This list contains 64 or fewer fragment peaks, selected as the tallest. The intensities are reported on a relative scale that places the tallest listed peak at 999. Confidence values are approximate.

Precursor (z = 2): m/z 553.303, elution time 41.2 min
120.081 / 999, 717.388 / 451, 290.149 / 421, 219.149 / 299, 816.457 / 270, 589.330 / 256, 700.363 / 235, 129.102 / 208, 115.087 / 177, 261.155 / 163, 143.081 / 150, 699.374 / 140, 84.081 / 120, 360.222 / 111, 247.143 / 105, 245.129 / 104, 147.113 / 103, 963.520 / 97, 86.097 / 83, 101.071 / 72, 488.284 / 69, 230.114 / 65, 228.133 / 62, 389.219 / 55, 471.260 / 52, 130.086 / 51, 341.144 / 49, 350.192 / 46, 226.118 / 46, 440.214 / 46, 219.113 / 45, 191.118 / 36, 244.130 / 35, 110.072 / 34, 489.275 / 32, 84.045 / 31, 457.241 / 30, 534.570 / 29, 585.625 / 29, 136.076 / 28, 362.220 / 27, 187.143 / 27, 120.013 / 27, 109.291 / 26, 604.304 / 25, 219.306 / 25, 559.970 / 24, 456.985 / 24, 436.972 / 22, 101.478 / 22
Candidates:
* AAFVQTQVNK - 99%
Calculated mass: 1104.5928 Da
Share of listed intensity explained: 87%
Protein match: Acylaminoacyl-peptidase (BATR1942_13940, A0ABM5M0R1)
Taxon: Bacillus atrophaeus
Explained peaks:
mz,ion
84.045,immonium Q-NH3
84.081,immonium K-NH3
101.071,immonium Q
115.087,a2
120.081,immonium F
129.102,y1-H2O
130.086,y1-NH3
143.081,b2
147.113,y1
191.118,int AF-CO
219.113,int AF
219.149,int FV-CO
228.133,int VQ
230.114,int QT
244.130,y2-NH3
247.143,int FV
261.155,y2
290.149,b3
350.192,y6-H2O 2+
360.222,y3
389.219,b4
457.241,int VQTQ
471.260,y4-NH3
488.284,y4
589.330,y5
699.374,y6-H2O
700.363,y6-NH3
717.388,y6
816.457,y7
963.520,y8

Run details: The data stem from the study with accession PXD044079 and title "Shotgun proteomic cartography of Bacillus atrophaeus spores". Organism(s): Bacillus atrophaeus ATCC 9372. The sample: strain: ATCC 9372; material: spores; extract: SDS-PAGE single band, trypsin digest. Digestion: trypsin. Instrument for these spectra: Q Exactive HF.